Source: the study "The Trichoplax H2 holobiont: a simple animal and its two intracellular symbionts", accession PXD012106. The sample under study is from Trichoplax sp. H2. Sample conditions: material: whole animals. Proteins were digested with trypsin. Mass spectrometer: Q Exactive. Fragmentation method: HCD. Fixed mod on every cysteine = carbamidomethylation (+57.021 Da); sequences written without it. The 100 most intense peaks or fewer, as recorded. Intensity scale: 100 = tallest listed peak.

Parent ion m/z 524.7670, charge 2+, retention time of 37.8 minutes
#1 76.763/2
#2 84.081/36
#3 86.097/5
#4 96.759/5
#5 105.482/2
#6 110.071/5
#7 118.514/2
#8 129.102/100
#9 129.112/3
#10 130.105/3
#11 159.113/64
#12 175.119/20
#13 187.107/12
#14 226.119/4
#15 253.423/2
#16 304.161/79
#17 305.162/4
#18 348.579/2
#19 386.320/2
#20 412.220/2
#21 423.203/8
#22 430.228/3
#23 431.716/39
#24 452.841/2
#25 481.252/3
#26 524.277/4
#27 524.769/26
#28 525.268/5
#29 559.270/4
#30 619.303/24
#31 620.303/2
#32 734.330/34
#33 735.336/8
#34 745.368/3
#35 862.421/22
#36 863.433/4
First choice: SVKDTVDER
Estimated confidence: near certain
Not ruled out: n/a
Modifications: none; Chemical formula: C42H73N13O18; Mass error: -0.2 ppm; Share of listed intensity explained: 73%; Bonds covered: 6 of 8; Precursor neutral mass: 1047.519 Da; Residues the ladder does not order: T5-D7
What each peak is:
84.081	imm. K-17
129.112	imm. R
159.113	a2
175.119	y1
187.107	b2
304.161	y2
305.162	y2 M+1
412.220	b4-18
423.203	y7-17^2
430.228	b4
431.716	y7^2
481.252	y8^2
524.769	precursor^2
525.268	precursor^2 M+1
619.303	y5
620.303	y5 M+1
734.330	y6
735.336	y6 M+1
745.368	b7
862.421	y7